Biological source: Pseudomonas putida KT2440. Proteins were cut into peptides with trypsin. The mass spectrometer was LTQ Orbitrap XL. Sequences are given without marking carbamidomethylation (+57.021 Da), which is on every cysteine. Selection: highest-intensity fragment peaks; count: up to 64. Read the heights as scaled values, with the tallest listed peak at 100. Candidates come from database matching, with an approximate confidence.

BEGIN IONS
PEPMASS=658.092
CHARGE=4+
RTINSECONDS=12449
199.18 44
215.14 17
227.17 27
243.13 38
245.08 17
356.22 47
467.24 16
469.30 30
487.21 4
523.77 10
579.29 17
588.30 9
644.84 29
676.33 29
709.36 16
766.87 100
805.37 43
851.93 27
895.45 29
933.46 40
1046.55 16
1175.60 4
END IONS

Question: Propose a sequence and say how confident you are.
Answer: LIELLEESGIDELEIKEGEESVR, 0.99

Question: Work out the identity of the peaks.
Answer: a2 (199.18), int IE-CO (215.14), b2 (227.17), int IE (243.13), int DE (245.08), b3 (356.22), y8^2 (467.24), b4 (469.30), int DELE (487.21), y9^2 (523.77), y10-H2O^2 (579.29), y10^2 (588.30), y11^2 (644.84), y6 (676.33), y12^2 (709.36), y13^2 (766.87), y7 (805.37), y15^2 (851.93), y16^2 (895.45), y8 (933.46), y9 (1046.55), y10 (1175.60)

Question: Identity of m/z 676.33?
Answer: The signal at m/z 676.33 corresponds to y6, namely the last 6 residues (GEESVR), charge 1+.

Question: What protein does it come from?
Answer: Biotin carboxyl carrier protein of acetyl-CoA carboxylase (accB, Q88QD5), residues 9 to 31.

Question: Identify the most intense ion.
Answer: The ion observed at m/z 766.87 is y13^2. It represents the last 13 residues (DELEIKEGEESVR), charge 2+.

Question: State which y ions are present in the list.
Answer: y6, y7, y8, y9, y10, y11, y12, y13, y15 and y16.